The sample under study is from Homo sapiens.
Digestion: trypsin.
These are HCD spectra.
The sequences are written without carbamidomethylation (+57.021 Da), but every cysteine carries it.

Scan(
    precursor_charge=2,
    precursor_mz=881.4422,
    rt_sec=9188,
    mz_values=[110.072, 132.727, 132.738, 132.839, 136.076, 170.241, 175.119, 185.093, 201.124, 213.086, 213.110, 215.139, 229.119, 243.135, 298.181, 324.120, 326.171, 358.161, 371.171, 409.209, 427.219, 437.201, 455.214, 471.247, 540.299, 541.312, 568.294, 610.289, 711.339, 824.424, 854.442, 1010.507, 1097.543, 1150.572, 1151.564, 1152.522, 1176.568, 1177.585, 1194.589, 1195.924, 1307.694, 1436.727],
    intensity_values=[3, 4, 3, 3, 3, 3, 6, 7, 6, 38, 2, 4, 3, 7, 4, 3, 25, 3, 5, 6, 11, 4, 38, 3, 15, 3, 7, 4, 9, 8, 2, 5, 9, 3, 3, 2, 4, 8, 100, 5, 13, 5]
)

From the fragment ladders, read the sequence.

Precursor m/z 881.4422, charge 2+, neutral mass 1760.870 Da.

y series from the C-terminal end, starting value H2O + H+ (19.018):
y1 175.119: +156.101 = R
y 610.289: +435.170 = a gap, left open
y 711.339: +101.050 = T
y 824.424: +113.085 = L/I
y 1010.507: +186.083 = W
y 1097.543: +87.036 = S
y 1194.589: +97.046 = P
y 1436.727: +242.138 = possibly E + L/I, or K + N
From the final y ion to the full peptide (MH+): 325.15 = a gap, left open

The b series is read from the N-terminus and starts from a proton (1.007):
b2 213.086: +212.079 = possibly D + P
b3 326.171: +113.085 = L/I
b4 455.214: +129.043 = E
b5 568.294: +113.080 = L/I

Result: {212.079}LELPSWLT{435.170}R, incomplete where a mass is shown. Each L may be isoleucine.

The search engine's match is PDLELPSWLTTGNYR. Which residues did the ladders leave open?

PD weighs 212.080, for the gap of 212.079.
TGNY weighs 435.175, for the gap of 435.170.
Whole peptide: calculated 1760.873 Da, measured 1760.870.

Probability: 99%
Marked peaks: 1194.589 (y10), 455.214 (b4), 213.086 (b2), 326.171 (b3), 540.299 (a5), 1307.694 (y11), 427.219 (a4), 1097.543 (y9), 711.339 (y6), 1177.585 (y10-NH3), 824.424 (y7), 243.135 (internal LE), 185.093 (a2), 568.294 (b5), 201.124 (internal DL-CO), 175.119 (y1), 1436.727 (y12), 1010.507 (y8), 371.171 (internal PSW), 298.181 (a3), 1176.568 (y10-H2O), 215.139 (internal LT), 437.201 (b4-H2O), 610.289 (y5), 358.161 (internal DLE), 229.119 (internal DL), 471.247 (internal DLEL), 136.076 (immonium Y)